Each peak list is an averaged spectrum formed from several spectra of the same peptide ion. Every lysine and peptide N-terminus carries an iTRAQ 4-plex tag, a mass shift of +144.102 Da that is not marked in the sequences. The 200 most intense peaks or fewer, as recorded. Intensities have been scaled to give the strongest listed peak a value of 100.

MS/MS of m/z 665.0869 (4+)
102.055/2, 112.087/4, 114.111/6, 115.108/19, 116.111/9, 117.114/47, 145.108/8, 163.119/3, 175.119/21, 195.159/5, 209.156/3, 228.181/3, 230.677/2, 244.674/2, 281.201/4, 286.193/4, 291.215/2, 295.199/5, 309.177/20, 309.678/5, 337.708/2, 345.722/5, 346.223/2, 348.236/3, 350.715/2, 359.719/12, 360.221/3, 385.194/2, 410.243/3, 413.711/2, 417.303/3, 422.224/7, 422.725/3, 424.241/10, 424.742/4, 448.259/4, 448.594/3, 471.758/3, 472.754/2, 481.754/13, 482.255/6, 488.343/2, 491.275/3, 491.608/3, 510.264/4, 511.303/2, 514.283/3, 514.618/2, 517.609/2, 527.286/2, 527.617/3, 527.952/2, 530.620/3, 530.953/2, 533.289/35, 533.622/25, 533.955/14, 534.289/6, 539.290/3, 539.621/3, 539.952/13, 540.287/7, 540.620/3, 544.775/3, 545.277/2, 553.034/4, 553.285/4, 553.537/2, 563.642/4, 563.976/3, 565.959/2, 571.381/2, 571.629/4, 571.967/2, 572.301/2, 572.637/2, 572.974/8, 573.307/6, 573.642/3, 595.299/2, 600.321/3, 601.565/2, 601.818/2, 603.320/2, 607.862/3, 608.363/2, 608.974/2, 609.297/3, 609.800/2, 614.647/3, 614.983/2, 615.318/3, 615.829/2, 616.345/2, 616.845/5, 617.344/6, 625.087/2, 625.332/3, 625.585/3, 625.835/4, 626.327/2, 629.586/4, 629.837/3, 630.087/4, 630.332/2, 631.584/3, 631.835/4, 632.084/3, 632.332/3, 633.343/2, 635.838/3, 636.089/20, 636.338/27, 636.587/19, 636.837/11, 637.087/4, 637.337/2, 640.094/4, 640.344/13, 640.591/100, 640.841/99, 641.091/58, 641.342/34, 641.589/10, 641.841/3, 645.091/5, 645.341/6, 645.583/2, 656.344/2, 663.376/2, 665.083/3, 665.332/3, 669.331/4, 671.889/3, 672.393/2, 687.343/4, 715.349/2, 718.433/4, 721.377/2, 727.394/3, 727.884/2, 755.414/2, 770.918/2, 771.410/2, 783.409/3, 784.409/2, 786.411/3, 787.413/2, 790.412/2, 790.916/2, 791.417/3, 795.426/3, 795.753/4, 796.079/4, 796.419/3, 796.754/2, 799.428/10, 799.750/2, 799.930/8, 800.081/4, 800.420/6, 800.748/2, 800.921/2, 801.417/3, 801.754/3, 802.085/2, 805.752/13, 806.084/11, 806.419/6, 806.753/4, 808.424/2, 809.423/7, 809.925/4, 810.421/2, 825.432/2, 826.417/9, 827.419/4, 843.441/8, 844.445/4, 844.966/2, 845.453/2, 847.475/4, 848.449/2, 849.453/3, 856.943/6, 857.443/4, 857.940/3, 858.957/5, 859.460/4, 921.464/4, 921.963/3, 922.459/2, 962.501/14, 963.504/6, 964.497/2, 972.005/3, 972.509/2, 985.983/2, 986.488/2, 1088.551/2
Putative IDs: {"KATEEDGS[Phospho]EQKVPEATNRR": "firm"}
Mods: phosphorylation on S8; Formula: C98[13C]9H182N32[15N]3O41P; Matched intensity: 58%; Backbone bonds with an ion: 14 of 18; Protein: Antithrombin-III (Serpinc1, P32261); Residues the ladder does not order: P13-E14, A15-R18
Fragment matches:
precursor-H3PO4++++	640.591
precursor-H3PO4++++ isotope	640.841
precursor-H3PO4++++ 2nd isotope	641.091
tag reporter	117.114
precursor-H3PO4++++ 3rd isotope	641.342
y1	175.119
y5++	309.177
tag reporter	115.108
b6	962.501
b6++	481.754
b4++	359.719
b5++	424.241
y13-H3PO4++	799.428
tag reporter	116.111
y7-NH3	826.417
tag ion	145.108
y7	843.441
y13-H3PO4++ isotope	799.930
y7++	422.224
b11-H3PO4++	809.423
y13-H3PO4++ 2nd isotope	800.420
b6 isotope	963.504
b6++ isotope	482.255
y14-H3PO4++	856.943
tag reporter	114.111
y5	617.344
b3++	295.199
y5++ isotope	309.678
b12-H3PO4++	858.957
int. PEATNR	669.331
b4	718.433
b5	847.475
y14-H3PO4++ isotope	857.443
y10+++	448.259
b3-H2O++	286.193
immonium R-NH3	112.087
y7 isotope	844.445
y15-H3PO4++	921.464
b11-H3PO4++ isotope	809.925
y7-NH3 isotope	827.419
b12-H3PO4++ isotope	859.460
b7++	510.264
b5++ isotope	424.742
y11+++	491.275
b4++ isotope	360.221
b1++	209.156
y10+++ isotope	448.594
y5-NH3	600.321
y10++	671.889
y15-H3PO4++ isotope	921.963
b9-H3PO4++	609.297
b1	417.303
y9++	607.862
y7++ isotope	422.725
y11+++ isotope	491.608
b8-H3PO4++	544.775
y14-H3PO4++ 2nd isotope	857.940
precursor++++ isotope	665.332
precursor++++	665.083
y8++	471.758
b14-H3PO4++	972.005
y12-H3PO4++	770.918
b3-H2O	571.381
y9++ isotope	608.363
b6-H2O++	472.754
b8-H3PO4	1088.551
y7-NH3++	413.711
y7-H2O	825.432
y16-H3PO4++ isotope	986.488
y13-H3PO4++ 3rd isotope	800.921
y16-H3PO4++	985.983
b2	488.343
y12-H3PO4++ isotope	771.410
b14-H3PO4++ isotope	972.509
y7 2nd isotope	845.453
b11-H3PO4++ 2nd isotope	810.421
b2++	244.674
b6 2nd isotope	964.497
immonium E	102.055
y10-NH3++	663.376
y15-H3PO4++ 2nd isotope	922.459
b4-H2O++	350.715
y10++ isotope	672.393
b8-H3PO4++ isotope	545.277
b9-H3PO4++ isotope	609.800

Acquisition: Organism(s): Mus musculus. MS2 fragmentation method: HCD.